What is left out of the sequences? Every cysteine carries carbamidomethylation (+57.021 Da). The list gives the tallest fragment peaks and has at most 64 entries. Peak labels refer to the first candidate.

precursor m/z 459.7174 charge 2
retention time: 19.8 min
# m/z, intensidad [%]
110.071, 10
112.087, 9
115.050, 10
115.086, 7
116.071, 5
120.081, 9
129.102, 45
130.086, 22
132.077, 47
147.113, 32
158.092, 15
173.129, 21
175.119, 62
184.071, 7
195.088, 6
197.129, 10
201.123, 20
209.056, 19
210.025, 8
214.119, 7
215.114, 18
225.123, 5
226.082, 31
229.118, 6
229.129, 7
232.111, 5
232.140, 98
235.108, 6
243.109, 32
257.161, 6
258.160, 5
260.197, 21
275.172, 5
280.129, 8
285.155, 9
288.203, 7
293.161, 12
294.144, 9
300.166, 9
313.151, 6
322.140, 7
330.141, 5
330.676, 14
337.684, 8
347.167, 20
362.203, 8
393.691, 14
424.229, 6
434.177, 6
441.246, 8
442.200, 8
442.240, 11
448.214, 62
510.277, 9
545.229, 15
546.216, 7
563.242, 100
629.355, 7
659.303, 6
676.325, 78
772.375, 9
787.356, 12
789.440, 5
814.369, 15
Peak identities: 175.12 y(1) | 232.14 y(2) | 347.17 y(3) | 448.21 y(4) | 563.24 y(5) | 676.33 y(6) | 243.11 b(2) | 158.09 y(1)-NH3 | 330.14 y(3)-NH3 | 545.23 y(5)-H2O | 546.22 y(5)-NH3 | 659.30 y(6)-NH3 | 787.36 y(7)-NH3 | 393.69 y(7)-H2O++ | 226.08 b(2)-NH3 | 215.11 a(2) | 201.12 int. LD-CO | 229.12 int. LD | 112.09 imm R-NH3
Suggested sequence: NQLDTN(deam)GR
Match probability: 99%
PTMs: deamidation on N6
Theoretical neutral mass: 917.4203 Da
Error: -0.0 ppm
Intensity explained: 55%
Bond coverage: 6 of 7
Precursor neutral mass: 917.420 Da
Order not fixed by the main ion series: N1-Q2

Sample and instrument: The sample material stems from Homo sapiens. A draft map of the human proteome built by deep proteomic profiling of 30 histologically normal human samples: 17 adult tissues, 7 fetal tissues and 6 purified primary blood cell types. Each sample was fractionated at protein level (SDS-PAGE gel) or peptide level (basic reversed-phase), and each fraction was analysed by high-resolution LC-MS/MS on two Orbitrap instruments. The protease used was trypsin. Peptides were fragmented with HCD.